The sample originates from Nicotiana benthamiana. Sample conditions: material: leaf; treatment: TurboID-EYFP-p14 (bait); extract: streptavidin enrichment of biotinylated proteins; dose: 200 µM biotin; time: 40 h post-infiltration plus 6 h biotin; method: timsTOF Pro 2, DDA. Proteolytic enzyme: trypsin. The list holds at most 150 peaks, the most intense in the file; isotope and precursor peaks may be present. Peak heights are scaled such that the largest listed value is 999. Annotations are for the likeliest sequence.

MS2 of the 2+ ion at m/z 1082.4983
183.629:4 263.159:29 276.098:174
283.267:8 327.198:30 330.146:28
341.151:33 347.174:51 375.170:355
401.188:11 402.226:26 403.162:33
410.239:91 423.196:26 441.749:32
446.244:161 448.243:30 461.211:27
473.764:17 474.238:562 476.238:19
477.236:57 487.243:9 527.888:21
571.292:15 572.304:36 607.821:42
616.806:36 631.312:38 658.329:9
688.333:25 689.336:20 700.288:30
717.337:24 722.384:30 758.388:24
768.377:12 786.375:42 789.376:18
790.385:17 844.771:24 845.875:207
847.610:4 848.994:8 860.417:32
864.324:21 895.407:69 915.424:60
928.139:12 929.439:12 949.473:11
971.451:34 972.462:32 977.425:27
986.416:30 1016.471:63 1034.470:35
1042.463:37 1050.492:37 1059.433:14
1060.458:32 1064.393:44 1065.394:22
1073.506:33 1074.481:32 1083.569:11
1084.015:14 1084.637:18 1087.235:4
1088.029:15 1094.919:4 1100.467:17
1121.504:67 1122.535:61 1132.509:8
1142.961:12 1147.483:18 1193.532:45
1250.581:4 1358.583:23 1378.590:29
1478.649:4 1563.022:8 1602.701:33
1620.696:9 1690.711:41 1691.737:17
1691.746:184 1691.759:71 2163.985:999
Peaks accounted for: 487.243 y(4), 631.312 y(6) +SG, 688.333 y(7) +G, 789.376 y(8) +T, 860.417 y(9) +A, 1034.470 y(11) +SS, 1121.504 y(12) +S, 1378.590 y(15) +EGA, 845.875 y(18)(2+) +PSQ, 895.407 y(19)(2+) +V, 276.098 b(3) +M[+15.9949]GA, 375.170 b(4) +V, 474.238 b(5) +V, 571.292 b(6) +P, 658.329 b(7) +S, 786.375 b(8) +Q, 915.424 b(9) +E, 1620.696 b(18), 929.439 y(10)-H2O, 1016.471 y(11)-H2O, 971.451 y(21)-H2O(2+), 410.239 b(5)-CH4SO, 722.384 b(8)-CH4SO, 768.377 b(8)-H2O, 1358.583 b(15)-NH3, 1602.701 b(18)-H2O, 347.174 a(4), 446.244 a(5), 758.388 a(8), 1050.492 p-CH4SO(2+), 1073.506 p-H2O(2+), 2163.985 p, 689.336 y(7) isotope, 790.385 y(8) isotope
Proposed peptides:
* M[+15.9949]GAVVPSQEGASSSATGSGPENK: 99%
Modified residues: oxidation on M1 | Chemical formula: C86H142N26O37S | Calculated mass: 2162.9750 Da | Share of listed intensity explained: 69% | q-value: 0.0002 | Precursor neutral mass: 2162.982 Da | Residues whose order the peaks leave open: M1-A3, G10-A11, P20-K23